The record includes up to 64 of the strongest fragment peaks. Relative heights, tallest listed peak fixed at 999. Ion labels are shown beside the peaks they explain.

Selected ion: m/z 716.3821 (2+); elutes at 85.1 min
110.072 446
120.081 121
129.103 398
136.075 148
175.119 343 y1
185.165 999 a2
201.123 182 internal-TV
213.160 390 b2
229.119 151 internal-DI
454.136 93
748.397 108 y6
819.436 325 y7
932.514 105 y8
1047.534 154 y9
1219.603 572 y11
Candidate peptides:
#1 IVGDDIAIETVMR (confidence 0.99)
Mass error: +4.0 ppm
Share of listed intensity explained: 73%
Cleavages seen: 6 of 12
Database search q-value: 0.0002
Residues the ladder does not order: I1-V2, G3-D4, I8-M12

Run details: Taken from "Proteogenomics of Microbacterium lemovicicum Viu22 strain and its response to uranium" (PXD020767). The sample under study is from Microbacterium sp. LEw-1055. Shotgun proteomics of the bacterium Microbacterium lemovicicum Viu22 exposed to 10 µM uranyl nitrate versus an untreated control, sampled at 30 min, 4 h and 24 h. Proteins were identified against a database derived from the strain's complete genome. Proteins separated by SDS-PAGE, bands sliced and digested with trypsin; peptides analysed by nanoLC-MS/MS on a Q Exactive HF with a 180-min gradient. The sample: strain: Viu22. Proteolysis: trypsin. Note that the instrument was Q Exactive HF.